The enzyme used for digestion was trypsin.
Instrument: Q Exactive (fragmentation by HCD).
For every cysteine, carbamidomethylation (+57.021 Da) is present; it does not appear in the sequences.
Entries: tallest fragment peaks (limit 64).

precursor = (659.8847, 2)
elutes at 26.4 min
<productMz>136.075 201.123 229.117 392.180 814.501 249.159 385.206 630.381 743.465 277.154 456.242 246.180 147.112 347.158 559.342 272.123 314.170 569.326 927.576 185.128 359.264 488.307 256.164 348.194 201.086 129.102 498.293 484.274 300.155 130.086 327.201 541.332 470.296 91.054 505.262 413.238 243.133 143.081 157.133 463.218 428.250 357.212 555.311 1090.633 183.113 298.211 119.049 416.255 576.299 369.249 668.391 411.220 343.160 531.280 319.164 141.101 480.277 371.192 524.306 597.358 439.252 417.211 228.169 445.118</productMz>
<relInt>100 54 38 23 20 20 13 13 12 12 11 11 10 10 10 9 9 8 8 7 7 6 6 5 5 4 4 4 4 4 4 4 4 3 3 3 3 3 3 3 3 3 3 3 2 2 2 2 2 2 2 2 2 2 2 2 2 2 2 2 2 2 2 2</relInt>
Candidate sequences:
  DLYLALAAEIVK (prob. 99%)
Modifications: none
Chemical formula: C62H103N13O18
Calculated monoisotopic mass: 1317.7544 Da
Precursor mass error: +0.3 ppm
Cleavages seen: 10 of 11
Measured neutral mass: 1317.755 Da
Order taken from the database: D1-L2
Peaks accounted for: {"129.102": "y1-H2O", "130.086": "y1-NH3", "136.075": "imm. Y", "143.081": "internal-AA", "147.112": "y1", "157.133": "internal-LA-CO", "185.128": "internal-LA", "201.086": "internal-AE", "201.123": "a2", "228.169": "y2-H2O", "229.117": "b2", "243.133": "internal-EI", "246.180": "y2", "249.159": "internal-LY-CO", "256.164": "internal-ALA", "272.123": "internal-AAE", "277.154": "internal-LY", "298.211": "internal-LAL", "314.170": "internal-AEI", "327.201": "internal-ALAA", "359.264": "y3", "369.249": "internal-LALA", "385.206": "internal-LAAE", "392.180": "b3", "413.238": "internal-AEIV", "470.296": "y4-H2O", "488.307": "y4", "505.262": "b4", "541.332": "y5-H2O", "559.342": "y5", "576.299": "b5", "630.381": "y6", "743.465": "y7", "814.501": "y8", "927.576": "y9"}